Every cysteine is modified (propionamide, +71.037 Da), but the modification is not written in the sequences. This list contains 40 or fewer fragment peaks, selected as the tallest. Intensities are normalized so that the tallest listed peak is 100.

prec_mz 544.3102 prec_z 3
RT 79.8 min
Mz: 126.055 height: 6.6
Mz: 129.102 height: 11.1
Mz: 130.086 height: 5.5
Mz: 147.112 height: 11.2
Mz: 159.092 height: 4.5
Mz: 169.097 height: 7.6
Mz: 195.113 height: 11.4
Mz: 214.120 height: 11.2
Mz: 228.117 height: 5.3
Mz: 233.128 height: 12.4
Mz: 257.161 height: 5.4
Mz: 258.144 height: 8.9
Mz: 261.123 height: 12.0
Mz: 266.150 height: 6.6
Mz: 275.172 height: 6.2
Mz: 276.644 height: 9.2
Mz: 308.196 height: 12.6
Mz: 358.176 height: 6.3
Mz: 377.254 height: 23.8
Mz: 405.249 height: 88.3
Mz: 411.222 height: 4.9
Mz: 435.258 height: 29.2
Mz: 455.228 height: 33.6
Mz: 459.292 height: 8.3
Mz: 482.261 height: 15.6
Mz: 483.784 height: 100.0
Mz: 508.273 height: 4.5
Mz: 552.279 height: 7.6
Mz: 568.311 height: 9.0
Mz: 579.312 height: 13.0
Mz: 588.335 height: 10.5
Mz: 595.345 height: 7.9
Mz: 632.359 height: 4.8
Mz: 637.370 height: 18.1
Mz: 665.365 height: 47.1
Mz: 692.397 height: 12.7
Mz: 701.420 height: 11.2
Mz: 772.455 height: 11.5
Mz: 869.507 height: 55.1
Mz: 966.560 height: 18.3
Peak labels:
y1 147.112
y2 275.172
y4 459.292
y5 588.335
y6 701.420
y7 772.455
y8 869.507
y8++ 435.258
y9 966.560
y9++ 483.784
b2 261.123
b3 358.176
b4 455.228
b5 552.279
b6 665.365
y1-H2O 129.102
y1-NH3 130.086
y2-H2O 257.161
y2-NH3 258.144
a2 233.128
a6 637.370
internal PA 169.097
internal PP 195.113
internal PPA 266.150
internal PPL 308.196
internal PPPL 405.249
internal PAIE 411.222
internal PAIEA 482.261
internal PPAIE 508.273
internal PPAIEA 579.312
internal PAIEAI 595.345
Candidates, best first:
* PYPPPLPPAIEAIQK (99%)
Formula: C79H123N17O20
Precursor mass error: -2.6 ppm
Cleavages seen: 12 of 14
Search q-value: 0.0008
Peptide ends: one end was not made by the enzyme
Stretches of unproven order: P1-Y2, A12-I13

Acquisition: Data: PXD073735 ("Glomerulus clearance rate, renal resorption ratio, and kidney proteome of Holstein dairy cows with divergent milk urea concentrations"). Sample: Bos taurus. The digesting enzyme was trypsin. Acquisition instrument: Q Exactive HF.